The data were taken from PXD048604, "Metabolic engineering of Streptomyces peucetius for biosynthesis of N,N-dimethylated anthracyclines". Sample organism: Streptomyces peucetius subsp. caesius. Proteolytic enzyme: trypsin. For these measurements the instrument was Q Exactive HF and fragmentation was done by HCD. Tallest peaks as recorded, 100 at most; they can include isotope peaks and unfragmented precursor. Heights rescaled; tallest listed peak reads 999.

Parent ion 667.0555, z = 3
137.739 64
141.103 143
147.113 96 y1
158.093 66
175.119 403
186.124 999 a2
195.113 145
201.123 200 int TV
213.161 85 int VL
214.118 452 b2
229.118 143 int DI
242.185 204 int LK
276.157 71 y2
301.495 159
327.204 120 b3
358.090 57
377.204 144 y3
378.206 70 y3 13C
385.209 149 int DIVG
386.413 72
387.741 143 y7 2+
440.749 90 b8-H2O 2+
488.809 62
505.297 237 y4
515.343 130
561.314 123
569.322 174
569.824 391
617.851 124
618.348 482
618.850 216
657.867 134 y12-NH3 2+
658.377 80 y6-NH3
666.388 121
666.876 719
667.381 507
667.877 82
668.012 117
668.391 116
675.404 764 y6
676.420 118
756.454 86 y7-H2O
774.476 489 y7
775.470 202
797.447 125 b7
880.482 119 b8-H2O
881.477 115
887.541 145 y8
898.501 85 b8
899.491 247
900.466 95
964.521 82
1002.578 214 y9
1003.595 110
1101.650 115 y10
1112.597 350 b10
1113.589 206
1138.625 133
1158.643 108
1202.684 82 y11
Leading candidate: (cam)-GVLKVNETVDIVGIKTEK
How sure: medium
Precursor neutral mass: 1998.145 Da